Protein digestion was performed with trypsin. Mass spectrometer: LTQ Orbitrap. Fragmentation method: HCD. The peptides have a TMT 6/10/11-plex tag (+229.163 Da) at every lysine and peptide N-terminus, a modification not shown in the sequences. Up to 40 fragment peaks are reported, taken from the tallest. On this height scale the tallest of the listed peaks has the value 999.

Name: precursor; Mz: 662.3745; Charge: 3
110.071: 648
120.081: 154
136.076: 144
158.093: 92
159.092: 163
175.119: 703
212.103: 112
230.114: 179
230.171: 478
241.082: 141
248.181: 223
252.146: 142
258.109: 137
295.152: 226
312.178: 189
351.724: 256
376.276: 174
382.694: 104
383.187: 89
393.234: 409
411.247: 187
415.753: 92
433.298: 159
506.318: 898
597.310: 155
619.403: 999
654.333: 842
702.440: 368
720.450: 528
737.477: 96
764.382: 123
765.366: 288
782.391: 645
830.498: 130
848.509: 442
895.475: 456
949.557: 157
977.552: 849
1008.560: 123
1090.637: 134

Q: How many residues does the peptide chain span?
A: It contains 15 residues.

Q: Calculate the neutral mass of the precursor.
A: Neutral mass = 3 × (m/z − 1.00728) = 1984.102 Da.

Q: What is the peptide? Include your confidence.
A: YLLTQELLQGGEVHR [almost certain, 99%]

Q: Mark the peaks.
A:
110.071	imm(H)
136.076	imm(Y)
158.093	y1-NH3
175.119	y1
212.103	internal TQ-H2O
230.114	internal TQ
230.171	intact tag
258.109	internal QE
295.152	y2-NH3
312.178	y2
382.694	y7-H2O 2+
383.187	y7-NH3 2+
393.234	b1
411.247	y3
506.318	b2
597.310	y5
619.403	b3
654.333	y6
702.440	b4-H2O
720.450	b4
764.382	y7-H2O
765.366	y7-NH3
782.391	y7
830.498	b5-H2O
848.509	b5
895.475	y8
949.557	a6
977.552	b6
1008.560	y9
1090.637	b7